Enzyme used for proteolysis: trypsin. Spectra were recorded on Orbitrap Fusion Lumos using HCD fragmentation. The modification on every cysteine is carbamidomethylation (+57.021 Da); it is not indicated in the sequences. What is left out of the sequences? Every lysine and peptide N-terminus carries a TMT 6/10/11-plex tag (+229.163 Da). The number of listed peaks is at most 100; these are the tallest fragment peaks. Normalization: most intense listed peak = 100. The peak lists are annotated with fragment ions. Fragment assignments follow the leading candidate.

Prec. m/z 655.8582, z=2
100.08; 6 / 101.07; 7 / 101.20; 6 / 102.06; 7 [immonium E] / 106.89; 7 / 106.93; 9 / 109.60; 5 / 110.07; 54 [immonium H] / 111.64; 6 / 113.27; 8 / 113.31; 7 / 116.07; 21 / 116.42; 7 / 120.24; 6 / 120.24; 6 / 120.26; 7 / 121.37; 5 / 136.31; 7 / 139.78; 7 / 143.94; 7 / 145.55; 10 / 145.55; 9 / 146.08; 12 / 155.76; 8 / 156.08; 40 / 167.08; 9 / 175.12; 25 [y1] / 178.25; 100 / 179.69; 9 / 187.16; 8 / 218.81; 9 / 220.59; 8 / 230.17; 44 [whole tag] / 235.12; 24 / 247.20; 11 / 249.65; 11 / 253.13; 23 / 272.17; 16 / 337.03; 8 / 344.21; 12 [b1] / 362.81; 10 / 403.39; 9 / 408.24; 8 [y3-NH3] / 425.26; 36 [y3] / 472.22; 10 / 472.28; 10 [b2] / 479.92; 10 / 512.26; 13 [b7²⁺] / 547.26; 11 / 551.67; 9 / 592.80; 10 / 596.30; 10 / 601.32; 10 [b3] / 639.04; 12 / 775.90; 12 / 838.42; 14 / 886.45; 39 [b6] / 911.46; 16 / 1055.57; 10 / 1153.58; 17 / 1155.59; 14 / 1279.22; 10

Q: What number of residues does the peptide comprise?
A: 9 residues long.

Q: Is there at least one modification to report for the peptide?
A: Modifications to report: none.

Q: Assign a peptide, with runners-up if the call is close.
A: NQELGDHLR [0.95]

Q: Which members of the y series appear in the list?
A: y1 and y3.

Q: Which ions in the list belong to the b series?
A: b1, b2, b3, b6 and b7.

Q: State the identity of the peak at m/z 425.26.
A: m/z 425.26 is labelled y3, which refers to the last 3 residues (HLR), charge 1+.

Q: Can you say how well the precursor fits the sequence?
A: Referenced to the computed m/z of 655.8544, the error is +5.9 ppm.